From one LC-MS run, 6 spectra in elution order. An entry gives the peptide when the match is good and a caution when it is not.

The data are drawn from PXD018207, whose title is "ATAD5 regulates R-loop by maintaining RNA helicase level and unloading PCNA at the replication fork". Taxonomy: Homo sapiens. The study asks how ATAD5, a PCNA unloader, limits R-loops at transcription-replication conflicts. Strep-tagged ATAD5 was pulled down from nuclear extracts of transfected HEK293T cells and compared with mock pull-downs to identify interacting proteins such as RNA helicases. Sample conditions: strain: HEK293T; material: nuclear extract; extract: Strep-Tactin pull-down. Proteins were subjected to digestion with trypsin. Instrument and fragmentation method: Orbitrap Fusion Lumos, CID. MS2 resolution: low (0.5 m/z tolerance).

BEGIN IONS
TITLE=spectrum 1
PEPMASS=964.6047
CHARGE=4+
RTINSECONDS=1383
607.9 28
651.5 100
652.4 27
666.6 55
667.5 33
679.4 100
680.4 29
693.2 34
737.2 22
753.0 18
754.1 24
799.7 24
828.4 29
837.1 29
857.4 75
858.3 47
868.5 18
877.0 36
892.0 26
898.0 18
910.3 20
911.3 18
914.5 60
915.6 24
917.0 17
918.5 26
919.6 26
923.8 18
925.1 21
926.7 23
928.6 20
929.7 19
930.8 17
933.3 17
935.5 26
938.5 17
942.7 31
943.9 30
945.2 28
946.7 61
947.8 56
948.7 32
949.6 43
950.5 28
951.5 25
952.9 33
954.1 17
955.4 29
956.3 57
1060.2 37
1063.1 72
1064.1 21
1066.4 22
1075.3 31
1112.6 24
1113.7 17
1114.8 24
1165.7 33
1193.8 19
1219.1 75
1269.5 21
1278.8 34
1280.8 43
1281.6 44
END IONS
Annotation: 651.5 is y10^2 | 679.4 is y5 or b5 | 1280.8 is y20^2 | 955.4 is y15^2 | 607.9 is y9^2 | 945.2 is y22^3 | 892.0 is y21^3 | 1193.8 is y18^2
Proposed sequence: TTC[Carbamidomethyl]C[Carbamidomethyl]RPSC[Carbamidomethyl]C[Carbamidomethyl]ISSC[Carbamidomethyl]C[Carbamidomethyl]RPSC[Carbamidomethyl]C[Trioxidation]ISSC[Carbamidomethyl]C[Carbamidomethyl]KPSC[Carbamidomethyl]C[Carbamidomethyl]R - speculative, 35%
Precursor neutral mass: 3854.390 Da

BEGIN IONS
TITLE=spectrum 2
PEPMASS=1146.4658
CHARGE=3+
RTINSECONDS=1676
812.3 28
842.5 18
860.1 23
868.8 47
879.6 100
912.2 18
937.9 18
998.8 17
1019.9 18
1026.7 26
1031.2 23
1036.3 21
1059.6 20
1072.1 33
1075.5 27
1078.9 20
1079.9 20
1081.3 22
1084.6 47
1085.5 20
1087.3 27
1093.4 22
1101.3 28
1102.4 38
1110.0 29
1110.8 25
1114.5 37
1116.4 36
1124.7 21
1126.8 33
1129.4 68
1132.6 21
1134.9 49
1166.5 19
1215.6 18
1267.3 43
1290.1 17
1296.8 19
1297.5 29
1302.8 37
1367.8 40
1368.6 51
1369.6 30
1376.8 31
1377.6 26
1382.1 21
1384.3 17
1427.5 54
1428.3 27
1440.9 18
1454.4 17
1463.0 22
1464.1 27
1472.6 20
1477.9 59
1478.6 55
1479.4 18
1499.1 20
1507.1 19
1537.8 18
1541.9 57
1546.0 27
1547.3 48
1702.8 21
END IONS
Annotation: none made
Proposed sequence: no confident match
Precursor neutral mass: 3436.376 Da

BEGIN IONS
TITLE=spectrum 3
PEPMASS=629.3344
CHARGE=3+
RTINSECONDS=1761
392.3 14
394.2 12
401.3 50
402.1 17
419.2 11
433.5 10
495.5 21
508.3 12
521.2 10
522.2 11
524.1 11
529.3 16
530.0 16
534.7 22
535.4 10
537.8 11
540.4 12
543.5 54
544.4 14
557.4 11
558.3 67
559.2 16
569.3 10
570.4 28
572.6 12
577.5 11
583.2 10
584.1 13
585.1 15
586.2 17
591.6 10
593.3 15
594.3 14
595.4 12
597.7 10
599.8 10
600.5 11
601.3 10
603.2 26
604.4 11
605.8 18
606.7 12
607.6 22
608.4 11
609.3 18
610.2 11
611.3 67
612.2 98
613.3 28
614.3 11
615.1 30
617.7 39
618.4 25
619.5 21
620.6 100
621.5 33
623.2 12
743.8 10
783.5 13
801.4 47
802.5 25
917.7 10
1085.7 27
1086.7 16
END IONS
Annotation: none made
Proposed sequence: no confident match
Precursor neutral mass: 1884.981 Da

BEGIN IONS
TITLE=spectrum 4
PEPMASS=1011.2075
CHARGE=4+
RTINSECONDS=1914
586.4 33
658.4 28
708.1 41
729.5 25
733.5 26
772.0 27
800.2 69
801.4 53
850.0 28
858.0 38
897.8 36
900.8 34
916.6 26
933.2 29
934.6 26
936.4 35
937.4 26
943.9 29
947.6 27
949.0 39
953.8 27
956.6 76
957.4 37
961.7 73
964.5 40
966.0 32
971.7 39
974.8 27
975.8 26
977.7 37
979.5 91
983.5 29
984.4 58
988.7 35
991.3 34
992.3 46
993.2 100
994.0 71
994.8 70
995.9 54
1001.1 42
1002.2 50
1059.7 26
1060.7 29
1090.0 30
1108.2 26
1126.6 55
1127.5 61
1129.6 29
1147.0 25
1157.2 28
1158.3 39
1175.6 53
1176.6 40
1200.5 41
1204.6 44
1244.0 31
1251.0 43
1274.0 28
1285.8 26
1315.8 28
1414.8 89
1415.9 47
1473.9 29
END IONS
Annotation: 1414.8 is y13 | 956.6 is y26^3 | 1175.6 is b10 | 1415.9 is y13+i | 1204.6 is y11 | 1251.0 is b22^2 | 1176.6 is b10+i | 586.4 is y5 | 966.0 is b26^3 | 1473.9 is b13 | 1129.6 is y10-H2O | 1060.7 is y9 | 772.0 is y14^2 | 934.6 is b8 | 1059.7 is b19^2
Proposed sequence: SLLESEDC[Carbamidomethyl]KLPSNPC[Carbamidomethyl]ATTNAC[Carbamidomethyl]EKPIGSC[Carbamidomethyl]VTNPC[Carbamidomethyl]GPR and a sodium ion in place of a proton (+21.982 Da), position not fixed by the fragments - tentative, 40%
Precursor neutral mass: 4040.801 Da

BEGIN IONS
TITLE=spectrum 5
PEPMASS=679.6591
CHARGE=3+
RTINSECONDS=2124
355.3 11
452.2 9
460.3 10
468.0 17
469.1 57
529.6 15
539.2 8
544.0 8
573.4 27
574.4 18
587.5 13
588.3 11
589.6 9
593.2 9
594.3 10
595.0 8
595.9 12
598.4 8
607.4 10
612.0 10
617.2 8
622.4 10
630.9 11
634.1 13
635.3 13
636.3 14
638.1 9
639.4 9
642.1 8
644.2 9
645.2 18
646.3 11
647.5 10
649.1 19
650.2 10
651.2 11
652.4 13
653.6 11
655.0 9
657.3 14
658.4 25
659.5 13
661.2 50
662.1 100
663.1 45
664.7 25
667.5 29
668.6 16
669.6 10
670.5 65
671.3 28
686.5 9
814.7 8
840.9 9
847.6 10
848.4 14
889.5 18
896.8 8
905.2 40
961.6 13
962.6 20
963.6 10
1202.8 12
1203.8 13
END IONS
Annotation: 905.2 is y15^2 | 573.4 is y5 | 962.6 is y16^2 | 889.5 is b15^2 | 848.4 is y14^2 | 961.6 is y8 | 460.3 is y4 | 686.5 is y6 | 814.7 is b7
Proposed sequence: LDNSRDLN[Deamidated]M[Oxidation]DC[Carbamidomethyl]IIAEIK - tentative, 55% / LDN[Deamidated]SRDLNM[Oxidation]DC[Carbamidomethyl]IIAEIK - speculative, 35%
Precursor neutral mass: 2035.955 Da

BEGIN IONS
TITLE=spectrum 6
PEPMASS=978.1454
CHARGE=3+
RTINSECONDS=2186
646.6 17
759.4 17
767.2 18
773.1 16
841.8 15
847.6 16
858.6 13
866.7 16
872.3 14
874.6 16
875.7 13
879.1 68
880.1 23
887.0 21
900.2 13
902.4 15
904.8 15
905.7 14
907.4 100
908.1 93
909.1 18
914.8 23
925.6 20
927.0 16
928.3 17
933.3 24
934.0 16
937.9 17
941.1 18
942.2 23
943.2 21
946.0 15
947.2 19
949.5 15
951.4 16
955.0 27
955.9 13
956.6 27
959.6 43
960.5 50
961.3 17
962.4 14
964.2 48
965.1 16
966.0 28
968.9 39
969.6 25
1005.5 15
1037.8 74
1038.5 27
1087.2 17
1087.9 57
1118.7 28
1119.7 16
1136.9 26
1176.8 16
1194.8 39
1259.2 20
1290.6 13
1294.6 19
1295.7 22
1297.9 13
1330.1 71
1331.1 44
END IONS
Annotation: 907.4 is y17^2 | 1037.8 is y19^2 | 1330.1 is y25^2 | 879.1 is y16^2 | 960.5 is b18-H2O^2 | 964.2 is y18^2 | 1118.7 is b10 | 1136.9 is y21^2 | 759.4 is b7 or y7-NH3 | 1087.2 is y20^2 | 773.1 is y14^2 | 1119.7 is b10+i | 1005.5 is b9
Proposed sequence: C[Carbamidomethyl]LAAEDVVFIGPDTHAIQAM[Oxidation]GDKIESK with an M+1 precursor - tentative, 40% / C[Carbamidomethyl]LAAEDVVFIGPDTHAIQ[Deamidated]AM[Oxidation]GDKIESK - speculative, 30%
Precursor neutral mass: 2931.414 Da (M+1 peak)